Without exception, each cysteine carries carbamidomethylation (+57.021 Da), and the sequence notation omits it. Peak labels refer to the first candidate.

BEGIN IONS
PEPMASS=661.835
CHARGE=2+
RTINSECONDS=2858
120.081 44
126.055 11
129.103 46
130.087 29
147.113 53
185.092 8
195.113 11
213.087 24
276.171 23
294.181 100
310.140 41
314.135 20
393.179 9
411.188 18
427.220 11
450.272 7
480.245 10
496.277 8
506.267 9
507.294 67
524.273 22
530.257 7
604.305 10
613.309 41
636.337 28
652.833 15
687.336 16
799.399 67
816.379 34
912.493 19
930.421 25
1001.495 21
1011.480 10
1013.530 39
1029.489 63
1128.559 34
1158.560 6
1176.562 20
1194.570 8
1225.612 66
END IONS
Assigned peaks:
* 147.113 = y1 +K
* 294.181 = y2 +F
* 450.272 = y4 +GV
* 507.294 = y5 +G
* 636.337 = y6 +E
* 799.399 = y7 +Y
* 1013.530 = y9 +TL
* 1128.559 = y10 +D
* 1225.612 = y11 +P
* 613.309 = y11^2+
* 195.113 = b2 +PP
* 310.140 = b3 +D
* 411.188 = b4 +T
* 524.273 = b5 +L
* 687.336 = b6 +Y
* 816.379 = b7 +E
* 930.421 = b9 +GG
* 1029.489 = b10 +V
* 1176.562 = b11 +F
* 129.103 = y1-H2O
* 130.087 = y1-NH3
* 276.171 = y2-H2O
* 604.305 = y11-H2O^2+
* 393.179 = b4-H2O
* 506.267 = b5-H2O
* 1011.480 = b10-H2O
* 496.277 = a5
* 1001.495 = a10
* 652.833 = precursor-H2O^2+
* 185.092 = internal PD-CO
* 213.087 = internal PD
* 314.135 = internal PDT
* 427.220 = internal PDTL
* 120.081 = F immonium
Suggested sequence: PPDTLYEGGVFK [very strong, 99%]
Elemental formula: C62H91N13O19 | Calculated mass: 1321.6554 Da

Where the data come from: The biological material was derived from Homo sapiens. The peptide ions were fragmented by HCD.